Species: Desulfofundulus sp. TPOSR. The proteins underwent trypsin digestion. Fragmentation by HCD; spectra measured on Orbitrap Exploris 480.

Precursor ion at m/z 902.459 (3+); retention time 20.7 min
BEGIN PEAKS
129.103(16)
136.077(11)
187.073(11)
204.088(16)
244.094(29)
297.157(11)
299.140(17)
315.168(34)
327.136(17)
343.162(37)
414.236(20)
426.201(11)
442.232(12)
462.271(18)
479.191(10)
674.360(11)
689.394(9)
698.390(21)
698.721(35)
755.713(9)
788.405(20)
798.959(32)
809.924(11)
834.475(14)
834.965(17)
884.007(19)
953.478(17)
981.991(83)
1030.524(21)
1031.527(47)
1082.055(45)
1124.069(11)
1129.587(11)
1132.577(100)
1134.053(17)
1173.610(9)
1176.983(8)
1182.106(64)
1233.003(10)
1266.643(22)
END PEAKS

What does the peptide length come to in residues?
26 amino acid residues.

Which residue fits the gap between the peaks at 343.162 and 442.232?
The gap is 99.070, which matches valine (V), residue mass 99.068.

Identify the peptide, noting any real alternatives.
GEGVVTTVGSAESHKHVLENPDSISR
Estimated probability: 0.99
Alternatives: none

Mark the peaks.
1132.577 (y(21)++) | 981.991 (y(18)++) | 1182.106 (y(22)++) | 1031.527 (y(19)++) | 1082.055 (y(20)++) | 343.162 (b(4)) | 315.168 (a(4)) | 244.094 (b(3)) | 1266.643 (y(11)) | 1030.524 (y(9)) | 414.236 (a(5)) | 788.405 (y(7)) | 462.271 (y(4)) | 953.478 (y(17)++) | 442.232 (b(5)) | 1124.069 (y(21)-NH3++) | 674.360 (y(6)) | 187.073 (b(2)) | 809.924 (y(14)++) | 1129.587 (y(10)) | 1173.610 (y(22)-NH3++)

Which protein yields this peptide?
Flotillin-like protein FloA (floA, A0A6N7IP33, Desulfofundulus thermobenzoicus), residues 178 to 203; number of other genes with the same peptide: 1.

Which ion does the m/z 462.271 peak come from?
The identity of the m/z 462.271 peak is y(4): the last 4 residues (SISR), charge 1+.